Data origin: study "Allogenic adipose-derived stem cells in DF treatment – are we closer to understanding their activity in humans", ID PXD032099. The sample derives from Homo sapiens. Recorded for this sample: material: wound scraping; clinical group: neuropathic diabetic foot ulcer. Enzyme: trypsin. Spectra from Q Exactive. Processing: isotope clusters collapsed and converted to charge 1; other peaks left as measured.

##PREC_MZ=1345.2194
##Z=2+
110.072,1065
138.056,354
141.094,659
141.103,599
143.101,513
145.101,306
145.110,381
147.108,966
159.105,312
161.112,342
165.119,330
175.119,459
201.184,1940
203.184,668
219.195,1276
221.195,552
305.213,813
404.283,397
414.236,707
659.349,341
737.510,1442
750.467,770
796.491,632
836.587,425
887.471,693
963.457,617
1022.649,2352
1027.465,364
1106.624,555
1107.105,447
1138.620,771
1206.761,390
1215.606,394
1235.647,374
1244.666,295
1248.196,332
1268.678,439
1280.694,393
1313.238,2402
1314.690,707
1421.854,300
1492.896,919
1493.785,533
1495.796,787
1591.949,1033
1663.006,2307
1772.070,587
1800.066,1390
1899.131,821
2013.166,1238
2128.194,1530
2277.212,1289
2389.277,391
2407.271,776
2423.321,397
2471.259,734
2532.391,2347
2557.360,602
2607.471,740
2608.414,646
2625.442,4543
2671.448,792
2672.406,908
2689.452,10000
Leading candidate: [iTRAQ8plex]-K[iTRAQ8plex]VADALTNAVAHVDDM[Oxidation]PNAL
Conf.: high, 99%
Theoretical neutral mass: 2688.4366 Da
Precursor mass error: -4.6 ppm
Bonds covered: 11 of 19
Precursor neutral mass: 2688.424 Da
Stretches of unproven order: A3-D4, A5-L6, T7-N8, D14-M16, P17-L20
Explained peaks: 110.07 -> imm(H) | 305.21 -> whole tag | 414.24 -> y4 | 737.51 -> b1 | 796.49 -> b10^2 | 836.59 -> b2 | 963.46 -> y9-CH4SO | 1022.65 -> b4 | 1027.47 -> y9 | 1138.62 -> b16^2 | 1206.76 -> b6 | 1235.65 -> b18-NH3^2 | 1313.24 -> precursor-CH4SO^2 | 1421.85 -> b8 | 1492.90 -> b9 | 1591.95 -> b10 | 1663.01 -> b11 | 1772.07 -> a12 | 1800.07 -> b12 | 1899.13 -> b13 | 2423.32 -> b18-CH4SO | 2689.45 -> precursor